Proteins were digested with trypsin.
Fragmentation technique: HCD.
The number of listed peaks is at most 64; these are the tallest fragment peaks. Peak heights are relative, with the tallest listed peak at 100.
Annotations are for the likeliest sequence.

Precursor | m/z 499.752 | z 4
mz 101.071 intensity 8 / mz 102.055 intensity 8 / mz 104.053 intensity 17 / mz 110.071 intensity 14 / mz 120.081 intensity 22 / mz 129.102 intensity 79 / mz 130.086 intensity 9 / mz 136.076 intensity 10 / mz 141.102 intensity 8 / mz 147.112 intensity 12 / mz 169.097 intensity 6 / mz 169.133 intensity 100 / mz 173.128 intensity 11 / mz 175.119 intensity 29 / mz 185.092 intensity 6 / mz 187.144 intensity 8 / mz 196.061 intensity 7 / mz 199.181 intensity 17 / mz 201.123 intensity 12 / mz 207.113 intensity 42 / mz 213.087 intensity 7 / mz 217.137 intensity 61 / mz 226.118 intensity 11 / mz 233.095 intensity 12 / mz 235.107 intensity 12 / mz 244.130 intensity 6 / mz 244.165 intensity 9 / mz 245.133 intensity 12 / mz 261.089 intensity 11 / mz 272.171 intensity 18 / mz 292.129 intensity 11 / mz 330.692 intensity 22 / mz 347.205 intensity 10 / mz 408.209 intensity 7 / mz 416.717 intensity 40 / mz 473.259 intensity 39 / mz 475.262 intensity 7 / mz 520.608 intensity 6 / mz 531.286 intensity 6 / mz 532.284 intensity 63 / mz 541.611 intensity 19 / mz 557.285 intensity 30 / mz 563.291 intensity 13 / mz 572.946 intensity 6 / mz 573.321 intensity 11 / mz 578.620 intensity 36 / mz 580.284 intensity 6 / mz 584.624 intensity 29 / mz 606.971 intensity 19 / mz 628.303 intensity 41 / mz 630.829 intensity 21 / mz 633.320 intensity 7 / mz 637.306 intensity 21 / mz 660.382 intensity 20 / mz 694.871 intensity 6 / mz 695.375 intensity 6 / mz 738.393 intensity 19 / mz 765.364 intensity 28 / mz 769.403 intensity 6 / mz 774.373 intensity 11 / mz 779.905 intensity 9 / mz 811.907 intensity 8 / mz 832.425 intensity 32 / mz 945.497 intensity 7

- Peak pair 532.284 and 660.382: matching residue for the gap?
  The difference is 128.098, which corresponds to lysine (K), residue mass 128.095.

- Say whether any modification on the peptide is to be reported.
  Yes, oxidation on M4.

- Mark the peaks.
  532.284 is y5; 217.137 is a2; 628.303 is y17^3; 416.717 is y8^2; 473.259 is y9^2; 832.425 is y8; 175.119 is y1; 584.624 is y16^3; 330.692 is y6^2; 630.829 is y12^2; 660.382 is y6; 738.393 is y14^2; 541.611 is y15^3; 104.053 is Imm-M; 201.123 is internal SL; 233.095 is internal ME-28; 245.133 is b2; 573.321 is y11^2; 173.128 is internal SL-28; 261.089 is internal ME; 347.205 is y3; 811.907 is y15^2; 102.055 is Imm-E; 101.071 is Imm-Q; 475.262 is y4; 408.209 is y8-17^2; 695.375 is y13^2+i; 694.871 is y13^2; 244.130 is internal KD

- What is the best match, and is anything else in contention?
  LMEM(+15.99)SKDSLLGDKGQTAR [high, 95%]

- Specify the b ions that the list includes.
  b2.